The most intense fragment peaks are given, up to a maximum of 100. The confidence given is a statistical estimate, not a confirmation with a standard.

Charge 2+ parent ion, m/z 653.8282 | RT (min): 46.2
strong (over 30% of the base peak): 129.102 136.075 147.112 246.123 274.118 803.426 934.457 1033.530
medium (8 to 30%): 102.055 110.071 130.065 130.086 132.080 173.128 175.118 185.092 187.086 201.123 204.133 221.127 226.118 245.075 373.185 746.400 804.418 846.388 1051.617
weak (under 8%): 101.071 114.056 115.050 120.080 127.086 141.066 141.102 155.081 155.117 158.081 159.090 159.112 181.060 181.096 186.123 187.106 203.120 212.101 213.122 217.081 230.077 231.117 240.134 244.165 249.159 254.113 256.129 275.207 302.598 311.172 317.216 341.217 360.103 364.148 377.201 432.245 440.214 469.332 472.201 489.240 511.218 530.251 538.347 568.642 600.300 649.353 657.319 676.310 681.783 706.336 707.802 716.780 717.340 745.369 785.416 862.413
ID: SWVMGPGTTDKK (confidence 0.99)
PTMs: none
Calculated mass: 1305.6387 Da
Mass error: +2.4 ppm
From protein: chitin synthase (MEDL_55860, A0A8S3UN33)
Location: 692-703
Measured neutral mass: 1305.642 Da
Annotation: 129.102 y_1-H2O, 130.086 y_1-NH3, 147.112 y_1, 159.090 imm. W, 212.101 int. GPG, 246.123 a_2, 256.129 int. PGT, 274.118 b_2, 275.207 y_2, 373.185 b_3, 472.201 int. PGTTD, 600.300 int. PGTTDK, 649.353 y_6, 746.400 y_7, 785.416 y_8-H2O, 803.426 y_8, 934.457 y_9, 1033.530 y_10

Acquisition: Sample origin: Mytilus edulis. Sample conditions: material: digestive gland mitochondria; extract: phosphoprotein enrichment; treatment: hypoxia-reoxygenation (10 min anoxia, 15 min reoxygenation). Proteolytic enzyme: trypsin. Acquisition was done on Q Exactive.